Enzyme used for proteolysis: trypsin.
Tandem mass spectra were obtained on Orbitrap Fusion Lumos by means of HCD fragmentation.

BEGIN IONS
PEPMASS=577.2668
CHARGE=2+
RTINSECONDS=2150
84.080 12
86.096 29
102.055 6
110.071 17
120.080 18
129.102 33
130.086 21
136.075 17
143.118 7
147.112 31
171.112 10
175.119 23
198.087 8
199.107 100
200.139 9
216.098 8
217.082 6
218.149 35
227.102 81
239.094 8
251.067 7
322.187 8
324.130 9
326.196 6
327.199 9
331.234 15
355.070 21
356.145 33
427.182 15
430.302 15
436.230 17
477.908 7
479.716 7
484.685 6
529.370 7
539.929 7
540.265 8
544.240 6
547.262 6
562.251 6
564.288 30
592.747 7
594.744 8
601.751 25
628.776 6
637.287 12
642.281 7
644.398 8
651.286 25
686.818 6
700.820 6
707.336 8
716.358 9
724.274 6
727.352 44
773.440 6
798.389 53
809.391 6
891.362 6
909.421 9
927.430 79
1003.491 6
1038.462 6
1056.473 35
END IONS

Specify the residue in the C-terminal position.
The residue is arginine (R).

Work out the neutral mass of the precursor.
(m/z − 1.00728) × 2 = 1152.519 Da.

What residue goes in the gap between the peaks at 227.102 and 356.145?
The interval measures 129.043 and matches glutamate (E), residue mass 129.043.

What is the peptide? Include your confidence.
1. PEEAYQNFR | very strong

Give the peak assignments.
102.06: immonium E, 120.08: immonium F, 136.08: immonium Y, 175.12: y1, 199.11: a2, 227.10: b2, 322.19: y2, 356.15: b3, 427.18: b4, 436.23: y3, 547.26: y4-NH3, 564.29: y4, 727.35: y5, 798.39: y6, 909.42: y7-H2O, 927.43: y7, 1038.46: y8-H2O, 1056.47: y8